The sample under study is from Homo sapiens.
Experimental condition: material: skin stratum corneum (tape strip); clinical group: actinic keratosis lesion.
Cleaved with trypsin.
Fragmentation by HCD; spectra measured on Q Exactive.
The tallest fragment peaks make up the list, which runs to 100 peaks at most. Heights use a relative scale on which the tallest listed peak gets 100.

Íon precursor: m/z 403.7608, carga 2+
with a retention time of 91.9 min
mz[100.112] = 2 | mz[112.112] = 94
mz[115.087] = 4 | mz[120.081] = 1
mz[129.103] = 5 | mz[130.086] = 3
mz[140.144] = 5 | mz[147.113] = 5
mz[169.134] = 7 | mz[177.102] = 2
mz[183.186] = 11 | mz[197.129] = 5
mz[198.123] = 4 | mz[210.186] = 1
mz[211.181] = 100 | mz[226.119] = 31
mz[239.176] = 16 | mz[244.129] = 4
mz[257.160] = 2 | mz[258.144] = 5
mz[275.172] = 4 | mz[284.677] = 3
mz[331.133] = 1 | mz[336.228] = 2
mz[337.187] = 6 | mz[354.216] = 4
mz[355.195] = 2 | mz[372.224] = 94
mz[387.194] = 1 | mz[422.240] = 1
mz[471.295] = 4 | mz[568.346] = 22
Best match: [Delta:H(2)C(2)]-VLPVPQK (fairly confident, 90%)
Modifications: an acetaldehyde adduct on the N-terminus | Precursor mass error: +1.1 ppm | Intensity explained: 70% | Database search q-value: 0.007 | From protein: Beta-casein (CSN2, P02666) | Location: 185-191 | Observed mass: 805.507 Da
Matched peaks: 129.103 [y1-H2O], 130.086 [y1-NH3], 147.113 [y1], 169.134 [internal PV-CO], 197.129 [internal PV], 198.123 [internal PQ-CO], 211.181 [a2], 226.119 [internal PQ], 239.176 [b2], 257.160 [y2-H2O], 258.144 [y2-NH3], 275.172 [y2], 284.677 [y5^2], 336.228 [b3], 354.216 [y3-H2O], 355.195 [y3-NH3], 372.224 [y3], 422.240 [internal PVPQ], 471.295 [y4], 568.346 [y5]